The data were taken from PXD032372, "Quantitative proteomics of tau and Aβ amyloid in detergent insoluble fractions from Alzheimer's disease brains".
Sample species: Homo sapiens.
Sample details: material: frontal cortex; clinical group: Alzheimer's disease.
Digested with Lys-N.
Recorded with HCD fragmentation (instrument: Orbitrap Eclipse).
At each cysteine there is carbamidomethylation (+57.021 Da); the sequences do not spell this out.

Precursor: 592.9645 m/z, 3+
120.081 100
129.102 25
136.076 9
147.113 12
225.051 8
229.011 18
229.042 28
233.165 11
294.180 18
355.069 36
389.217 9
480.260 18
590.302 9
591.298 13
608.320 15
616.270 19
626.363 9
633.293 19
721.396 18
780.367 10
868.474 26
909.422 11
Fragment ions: 147.113 is y1 | 294.180 is y2 | 480.260 is y3 | 608.320 is y4 | 721.396 is y5 | 868.474 is y6 | 633.293 is b5 | 780.367 is b6 | 909.422 is b7 | 129.102 is y1-H2O | 591.298 is y4-NH3 | 616.270 is b5-NH3 | 389.217 is internal FIQ | 120.081 is imm. F
Best candidate: KFQDNFEFIQWFK [confident, 99%]
PTMs: none; Formula: C88H117N19O21; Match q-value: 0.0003; Species: Homo sapiens; Residues the ladder does not order: K1-N5